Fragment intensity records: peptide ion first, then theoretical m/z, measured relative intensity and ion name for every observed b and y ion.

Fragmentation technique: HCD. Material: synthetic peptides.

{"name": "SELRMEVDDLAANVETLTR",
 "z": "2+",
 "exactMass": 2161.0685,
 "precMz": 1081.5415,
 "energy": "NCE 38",
 "peakList": [[175.1190,41,"y1"],[217.0819,31,"b2"],[276.1666,9,"y2"],[330.1660,10,"b3"],[389.2507,8,"y3"],[486.2671,23,"b4"],[490.2984,42,"y4"],[538.2399,9,"b9^2"],[594.7819,11,"b10^2"],[617.3076,3,"b5"],[619.3409,8,"y5"],[630.3005,15,"b11^2"],[665.8190,3,"b12^2"],[746.3502,21,"b6"],[772.3747,7,"b14^2"],[832.4523,9,"y7"],[845.4186,7,"b7"],[903.4894,14,"y8"],[916.9622,5,"y16^2"],[960.4455,67,"b8"],[973.5042,100,"y17^2"],[974.5266,26,"y9"],[1075.4724,88,"b9"],[1087.6106,85,"y10"],[1188.5565,10,"b10"],[1202.6376,60,"y11"],[1259.5936,13,"b11"],[1317.6644,25,"y12"],[1330.6307,11,"b12"],[1416.7329,23,"y13"],[1444.6737,11,"b13"],[1545.7755,7,"y14"],[1672.7847,2,"b15"],[1676.8159,9,"y15"]]}

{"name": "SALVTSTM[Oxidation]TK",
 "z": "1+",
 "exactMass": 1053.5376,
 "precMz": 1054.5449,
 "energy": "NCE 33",
 "peakList": [[147.1128,8,"y1"],[159.0764,12,"b2"],[248.1605,21,"y2"],[272.1605,100,"b3"],[371.2289,42,"b4"],[395.1959,31,"y3"],[472.2766,31,"b5"],[496.2436,32,"y4"],[559.3086,7,"b6"],[583.2756,32,"y5"],[660.3563,4,"b7"],[684.3232,40,"y6"],[783.3917,10,"y7"],[896.4758,5,"y8"]]}

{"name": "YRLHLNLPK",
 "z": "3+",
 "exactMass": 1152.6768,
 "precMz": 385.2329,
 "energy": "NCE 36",
 "peakList": [[147.1128,24,"y1"],[244.1656,62,"y2"],[285.6610,35,"b4^2"],[320.1717,27,"b2"],[342.2030,24,"b5^2"],[357.2496,5,"y3"],[399.2245,80,"b6^2"],[433.2558,14,"b3"],[455.7665,3,"b7^2"],[471.2926,3,"y4"],[570.3147,100,"b4"],[683.3987,14,"b5"],[797.4417,26,"b6"]]}

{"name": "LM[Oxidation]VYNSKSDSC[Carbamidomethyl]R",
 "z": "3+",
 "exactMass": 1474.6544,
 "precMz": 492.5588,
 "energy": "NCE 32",
 "peakList": [[175.1190,8,"y1"],[261.1267,29,"b2"],[312.6239,2,"y5^2"],[335.1496,3,"y2"],[360.1952,9,"b3"],[376.6714,4,"y6^2"],[420.1874,10,"y7^2"],[422.1816,35,"y3"],[477.2089,34,"y8^2"],[523.2585,1,"b4"],[537.2086,20,"y4"],[558.7405,73,"y9^2"],[608.2748,90,"y10^2"],[624.2406,100,"y5"],[637.3014,2,"b5"],[681.7925,47,"y11^2"],[724.3334,1,"b6"],[752.3356,18,"y6"],[839.3676,27,"y7"],[953.4105,28,"y8"],[1116.4739,13,"y9"]]}

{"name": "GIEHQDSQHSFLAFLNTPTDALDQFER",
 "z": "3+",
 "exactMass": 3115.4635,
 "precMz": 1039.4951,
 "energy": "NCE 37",
 "peakList": [[171.1128,15,"b2"],[175.1190,33,"y1"],[304.1616,7,"y2"],[437.2143,16,"b4"],[451.2299,10,"y3"],[516.7283,18,"b9^2"],[560.2443,85,"b10^2"],[565.2729,9,"b5"],[579.2885,73,"y4"],[633.7785,52,"b11^2"],[680.2998,14,"b6"],[690.3206,45,"b12^2"],[694.3155,14,"y5"],[725.8391,67,"b13^2"],[799.3734,16,"b14^2"],[807.3995,14,"y6"],[878.4366,62,"y7"],[895.3904,25,"b8"],[993.4636,23,"y8"],[1032.4493,13,"b9"],[1094.5112,20,"y9"],[1191.5641,100,"y10"],[1292.6117,19,"y11"],[1379.6339,7,"b12"],[1406.6547,35,"y12"],[1519.7388,12,"y13"],[1666.8071,7,"y14"]]}

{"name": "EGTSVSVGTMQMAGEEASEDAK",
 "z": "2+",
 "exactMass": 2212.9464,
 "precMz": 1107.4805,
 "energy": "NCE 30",
 "peakList": [[147.1128,7,"y1"],[187.0713,6,"b2"],[218.1499,26,"y2"],[288.1190,13,"b3"],[333.1768,22,"y3"],[375.1510,13,"b4"],[549.2515,35,"y5"],[620.2886,36,"y6"],[749.3312,38,"y7"],[878.3738,12,"y8"],[935.3953,84,"y9"],[1006.4324,74,"y10"],[1137.4729,60,"y11"],[1265.5314,26,"y12"],[1396.5719,29,"y13"],[1497.6196,23,"y14"],[1554.6410,100,"y15"],[1740.7415,13,"y17"]]}

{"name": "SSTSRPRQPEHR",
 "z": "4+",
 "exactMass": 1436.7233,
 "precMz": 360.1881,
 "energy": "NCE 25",
 "peakList": [[175.0713,5,"b2"],[175.1190,16,"y1"],[312.1779,5,"y2"],[388.2111,9,"y9^3"],[421.8937,70,"y10^3"],[450.9044,100,"y11^3"],[460.2465,4,"y7^2"],[538.2732,3,"y4"],[563.7836,3,"b10^2"],[666.3318,3,"y5"]]}

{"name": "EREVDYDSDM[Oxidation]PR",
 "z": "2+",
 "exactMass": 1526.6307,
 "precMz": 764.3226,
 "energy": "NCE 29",
 "peakList": [[175.1190,9,"y1"],[272.1717,18,"y2"],[286.1510,9,"b2"],[419.2071,55,"y3"],[621.2661,45,"y5"],[629.2889,91,"b5"],[699.8013,55,"y11^2"],[736.2930,9,"y6"],[899.3564,55,"y7"],[907.3792,73,"b7"],[1014.3833,9,"y8"],[1109.4382,100,"b9"],[1242.4943,9,"y10"],[1256.4736,9,"b10"]]}

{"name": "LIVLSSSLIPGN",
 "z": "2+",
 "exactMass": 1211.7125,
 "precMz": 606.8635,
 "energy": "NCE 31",
 "peakList": [[133.0608,8,"y1"],[190.0822,6,"y2"],[227.1754,6,"b2"],[287.1350,100,"y3"],[326.2438,6,"b3"],[400.2191,2,"y4"],[439.3279,4,"b4"],[526.3599,3,"b5"],[613.3920,2,"b6"],[700.4240,6,"b7"],[813.5081,6,"b8"]]}

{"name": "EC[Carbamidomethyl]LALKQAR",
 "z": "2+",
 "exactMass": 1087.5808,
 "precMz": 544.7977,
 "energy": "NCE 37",
 "peakList": [[175.1190,19,"y1"],[246.1561,9,"y2"],[251.6584,2,"y4^2"],[290.0805,41,"b2"],[308.2005,4,"y5^2"],[343.7190,11,"y6^2"],[374.2146,26,"y3"],[400.2610,11,"y7^2"],[403.1646,10,"b3"],[474.2017,3,"b4"],[480.2764,12,"y8^2"],[502.3096,60,"y4"],[615.3937,63,"y5"],[686.4308,100,"y6"],[799.5148,60,"y7"],[959.5455,3,"y8"]]}

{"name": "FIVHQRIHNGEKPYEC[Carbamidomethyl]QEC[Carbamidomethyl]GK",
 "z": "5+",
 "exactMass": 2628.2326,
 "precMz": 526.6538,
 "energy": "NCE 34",
 "peakList": [[147.1128,24,"y1"],[204.1343,58,"y2"],[261.1598,50,"b2"],[360.2282,5,"b3"],[364.1649,100,"y3"],[391.1520,8,"y6^2"],[391.2270,7,"b6^2"],[401.5562,3,"b10^3"],[493.2075,62,"y4"],[516.2985,15,"b8^2"],[519.6197,4,"b13^3"],[573.3199,9,"b9^2"],[573.9741,9,"b14^3"],[585.7313,22,"y9^2"],[601.8307,4,"b10^2"],[621.2661,30,"y5"],[649.7788,3,"y10^2"],[666.3520,33,"b11^2"],[668.9720,3,"y16^3"],[670.3318,24,"b16^3"],[711.6582,39,"y17^3"],[713.0181,4,"b17^3"],[730.3995,21,"b12^2"],[757.3445,27,"y18^3"],[781.2968,33,"y6"],[781.4468,5,"b6"],[790.3673,3,"y19^3"],[799.8323,10,"y13^2"],[894.5308,5,"b7"],[910.3394,15,"y7"],[924.9788,5,"b15^2"],[1073.4027,7,"y8"],[1170.4554,22,"y9"]]}